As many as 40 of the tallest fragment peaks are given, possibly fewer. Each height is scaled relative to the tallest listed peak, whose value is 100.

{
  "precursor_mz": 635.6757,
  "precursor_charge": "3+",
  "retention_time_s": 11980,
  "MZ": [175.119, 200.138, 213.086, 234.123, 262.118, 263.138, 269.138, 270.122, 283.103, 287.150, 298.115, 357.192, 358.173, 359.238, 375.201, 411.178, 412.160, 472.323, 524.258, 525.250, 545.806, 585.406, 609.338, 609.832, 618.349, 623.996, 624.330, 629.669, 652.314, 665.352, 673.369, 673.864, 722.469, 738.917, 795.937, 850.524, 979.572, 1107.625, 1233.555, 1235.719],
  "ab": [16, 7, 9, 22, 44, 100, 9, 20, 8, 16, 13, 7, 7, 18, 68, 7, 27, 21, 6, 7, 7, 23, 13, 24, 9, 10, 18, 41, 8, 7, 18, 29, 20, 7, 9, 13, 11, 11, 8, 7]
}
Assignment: QWNLQQQEQHLLALR
Assignment confidence: 99%
Modified residues: none
Molecular formula: C84H133N27O24
Calculated mass: 1904.0017 Da
Precursor mass error: +1.9 ppm
Explained intensity: 51%
Protein match: Calcium homeostasis endoplasmic reticulum protein (CHERP, Q8IWX8)
Organism: Homo sapiens
Stretches of unproven order: Q1-W2, L4-Q5, A13-L14
Peak assignments:
mz,ion
175.12,y1 +R
359.24,y3 +AL
472.32,y4 +L
585.41,y5 +L
722.47,y6 +H
850.52,y7 +Q
979.57,y8 +E
1107.63,y9 +Q
618.35,y10++ +Q
738.92,y12++ +LQ
795.94,y13++ +N
545.81,y9-NH3++
609.34,y10-H2O++
609.83,y10-NH3++
673.37,y11-H2O++
673.86,y11-NH3++
298.12,b2-NH3
411.18,b3-H2O
412.16,b3-NH3
524.26,b4-H2O
525.25,b4-NH3
652.31,b5-H2O
287.15,a2
629.67,parent-H2O+++

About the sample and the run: Sample origin: Homo sapiens. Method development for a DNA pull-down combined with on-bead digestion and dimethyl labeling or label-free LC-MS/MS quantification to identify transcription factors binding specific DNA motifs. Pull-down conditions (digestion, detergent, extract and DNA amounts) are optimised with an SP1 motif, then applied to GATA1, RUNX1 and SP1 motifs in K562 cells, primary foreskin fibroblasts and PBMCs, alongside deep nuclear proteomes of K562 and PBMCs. Sample conditions: strain: K562; treatment: none (nuclear proteome); extract: nuclear extract, FASP digest; method: label-free, SAX fractionation; fraction: SAX pH 8. The spectra were recorded with HCD fragmentation.